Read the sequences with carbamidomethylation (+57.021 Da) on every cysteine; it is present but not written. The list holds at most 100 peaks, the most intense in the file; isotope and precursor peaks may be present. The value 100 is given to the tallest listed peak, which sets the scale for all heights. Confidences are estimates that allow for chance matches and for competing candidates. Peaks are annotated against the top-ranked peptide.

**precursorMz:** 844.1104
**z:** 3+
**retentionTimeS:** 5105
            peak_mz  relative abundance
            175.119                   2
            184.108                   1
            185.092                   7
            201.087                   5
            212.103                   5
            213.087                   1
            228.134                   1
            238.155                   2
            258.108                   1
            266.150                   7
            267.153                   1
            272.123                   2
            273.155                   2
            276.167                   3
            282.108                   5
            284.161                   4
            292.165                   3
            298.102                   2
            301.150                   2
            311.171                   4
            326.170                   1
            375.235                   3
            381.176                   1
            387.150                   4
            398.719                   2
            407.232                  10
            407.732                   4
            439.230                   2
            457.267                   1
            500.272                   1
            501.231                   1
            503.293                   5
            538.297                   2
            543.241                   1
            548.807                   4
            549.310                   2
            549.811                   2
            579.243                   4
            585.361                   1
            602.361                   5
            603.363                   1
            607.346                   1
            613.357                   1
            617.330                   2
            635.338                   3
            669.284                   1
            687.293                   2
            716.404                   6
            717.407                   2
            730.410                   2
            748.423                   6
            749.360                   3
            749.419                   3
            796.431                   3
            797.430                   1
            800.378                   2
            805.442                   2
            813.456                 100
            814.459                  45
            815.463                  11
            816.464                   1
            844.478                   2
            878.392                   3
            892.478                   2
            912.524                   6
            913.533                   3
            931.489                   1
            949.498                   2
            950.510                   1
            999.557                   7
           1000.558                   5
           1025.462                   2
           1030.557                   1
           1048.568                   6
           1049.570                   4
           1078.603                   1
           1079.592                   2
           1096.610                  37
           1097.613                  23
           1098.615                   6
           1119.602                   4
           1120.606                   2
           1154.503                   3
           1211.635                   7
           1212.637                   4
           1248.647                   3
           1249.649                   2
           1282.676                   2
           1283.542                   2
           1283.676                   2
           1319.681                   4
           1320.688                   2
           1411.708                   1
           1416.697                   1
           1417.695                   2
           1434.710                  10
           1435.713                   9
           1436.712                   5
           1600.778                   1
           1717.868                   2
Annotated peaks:
175.119 y(1)
184.108 int(PN-CO)
185.092 int(PS)
201.087 int(AE)
212.103 int(PN)
213.087 int(DP)
228.134 int(VQ)
266.150 int(PSV-H2O)
267.153 int(PSV-H2O) isotope
272.123 int(AEA)
276.167 y(2)
284.161 int(PSV)
292.165 b(2)
301.150 int(GSGV)
311.171 int(VPN)
375.235 y(3)
387.150 int(AEAD)
398.719 y(7)-NH3++
407.232 y(7)++
407.732 y(7)++ isotope
439.230 int(PNVQ)
457.267 int(ETLL)
503.293 y(4)
538.297 int(PNVQV)
548.807 y(10)++
549.310 y(10)++ isotope
549.811 y(10)++ 2nd isotope
602.361 y(5)
603.363 y(5) isotope
607.346 a(5)
617.330 b(5)-H2O
635.338 b(5)
716.404 y(6)
717.407 y(6) isotope
730.410 b(6)-H2O
748.423 b(6)
796.431 y(7)-NH3
797.430 y(7)-NH3 isotope
805.442 b(7)
813.456 y(7)
814.459 y(7) isotope
815.463 y(7) 2nd isotope
816.464 y(7) 3rd isotope
892.478 b(8)
912.524 y(8)
913.533 y(8) isotope
931.489 b(9)-H2O
949.498 b(9)
999.557 y(9)
1000.558 y(9) isotope
1030.557 b(10)-H2O
1048.568 b(10)
1049.570 b(10) isotope
1078.603 y(10)-H2O
1079.592 y(10)-NH3
1096.610 y(10)
1097.613 y(10) isotope
1098.615 y(10) 2nd isotope
1119.602 b(11)
1120.606 b(11) isotope
1211.635 y(11)
1212.637 y(11) isotope
1248.647 b(12)
1249.649 b(12) isotope
1282.676 y(12)
1283.676 y(12) isotope
1319.681 b(13)
1320.688 b(13) isotope
1411.708 y(13)
1416.697 b(14)-H2O
1417.695 b(14)-NH3
1434.710 b(14)
1435.713 b(14) isotope
1436.712 b(14) 2nd isotope
1600.778 b(16)-H2O
1717.868 b(17)
Candidates:
  YKETLLGSGVAEADPSVPNVQVTR (confidence 99%)
Mods: none
Formula: C110H180N30O38
Calculated mass: 2529.3075 Da
Mass error: +0.7 ppm
Intensity explained: 90%
Residues the ladder does not order: Y1-K2, E3-L5

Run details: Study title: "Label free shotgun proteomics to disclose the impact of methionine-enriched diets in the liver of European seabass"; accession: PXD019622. organism=Dicentrarchus labrax. Conditions of this sample: material: liver; time: 85 days of feeding. Enzymatic digestion was performed using trypsin. These spectra were measured on Q Exactive.